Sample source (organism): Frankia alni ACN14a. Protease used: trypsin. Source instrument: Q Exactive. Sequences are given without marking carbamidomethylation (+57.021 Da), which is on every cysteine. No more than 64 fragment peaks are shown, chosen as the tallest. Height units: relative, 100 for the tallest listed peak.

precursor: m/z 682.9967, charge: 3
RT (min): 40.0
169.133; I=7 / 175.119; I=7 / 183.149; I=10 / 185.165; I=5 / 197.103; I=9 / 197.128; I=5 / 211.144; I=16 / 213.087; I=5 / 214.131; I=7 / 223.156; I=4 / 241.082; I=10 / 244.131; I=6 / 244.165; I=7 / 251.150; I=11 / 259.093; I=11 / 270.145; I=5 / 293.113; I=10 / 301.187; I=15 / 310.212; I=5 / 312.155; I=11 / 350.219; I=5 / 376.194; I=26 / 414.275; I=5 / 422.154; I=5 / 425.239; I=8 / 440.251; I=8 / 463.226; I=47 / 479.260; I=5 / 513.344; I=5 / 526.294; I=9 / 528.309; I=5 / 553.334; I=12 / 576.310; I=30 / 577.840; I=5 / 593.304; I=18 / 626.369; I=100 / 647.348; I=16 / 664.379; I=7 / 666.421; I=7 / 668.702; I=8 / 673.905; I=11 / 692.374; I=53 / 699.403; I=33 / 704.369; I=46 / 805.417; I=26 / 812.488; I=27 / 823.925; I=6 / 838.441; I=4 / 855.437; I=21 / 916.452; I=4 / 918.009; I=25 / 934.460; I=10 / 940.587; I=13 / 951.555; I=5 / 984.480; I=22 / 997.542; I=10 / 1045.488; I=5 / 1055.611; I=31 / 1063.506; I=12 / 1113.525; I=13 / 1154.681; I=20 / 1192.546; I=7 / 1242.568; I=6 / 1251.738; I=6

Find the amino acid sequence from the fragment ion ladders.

Precursor neutral mass is 2045.968 Da (m/z 682.9967, charge state 3+).

y series, read from the C-terminus, beginning at water plus a proton (19.018):
y1 175.119: +156.101 = R
y? 376.194: +201.075 = perhaps N + S (order unknown)
y? 463.226: +87.032 = S
y? 576.310: +113.084 = L/I
y? 647.348: +71.038 = A
y? 704.369: +57.021 = G
y? 805.417: +101.048 = T
y? 934.460: +129.043 = E
y? 1063.506: +129.046 = E
y? 1192.546: +129.040 = E
Remainder from the last y ion to MH+: 854.43 = a gap of unknown composition

b series, N-terminal residue first, counted from a proton (1.007):
b2 251.150: +250.143 = perhaps H + L/I (order unknown)
b3 350.219: +99.069 = V
b4 479.260: +129.041 = E
b5 593.304: +114.044 = N
b6 692.374: +99.070 = V
b7 855.437: +163.063 = Y
b8 984.480: +129.043 = E
b9 1113.525: +129.045 = E
b10 1242.568: +129.043 = E

Combined: <gap 250.143>VENVYEEETGALS<gap 201.075>R. These steps give only the mass of each gap. L = Leu or Ile.

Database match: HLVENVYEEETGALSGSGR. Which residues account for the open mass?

250.143 Da is HL, whose residues add up to 250.143.
201.075 Da is GSG, whose residues add up to 201.075.
Calculated mass 2045.965 Da; observed 2045.968 Da.

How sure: 99%
Interpreted peaks:
m/z 175.119: y1
m/z 214.131: y2-H2O
m/z 223.156: a2
m/z 241.082: internal EE-H2O
m/z 251.150: b2
m/z 259.093: internal EE
m/z 293.113: internal YE
m/z 350.219: b3
m/z 376.194: y4
m/z 422.154: internal YEE
m/z 463.226: y5
m/z 479.260: b4
m/z 576.310: y6
m/z 593.304: b5
m/z 647.348: y7
m/z 664.379: a6
m/z 692.374: b6
m/z 704.369: y8
m/z 805.417: y9
m/z 855.437: b7
m/z 916.452: y10-H2O
m/z 934.460: y10
m/z 984.480: b8
m/z 1045.488: y11-H2O
m/z 1063.506: y11
m/z 1113.525: b9
m/z 1192.546: y12
m/z 1242.568: b10
Looks chimeric with: IPVDKIGEVIGPK/2 at m/z 682.91, with b2 211.144, y2 244.165, y3 301.187, b3 310.212, b4 425.239, b5 553.334, b6 666.421, y7 699.403, y8 812.488, y9 940.587, b9 951.555, y10 1055.611, y11 1154.681, y12 1251.738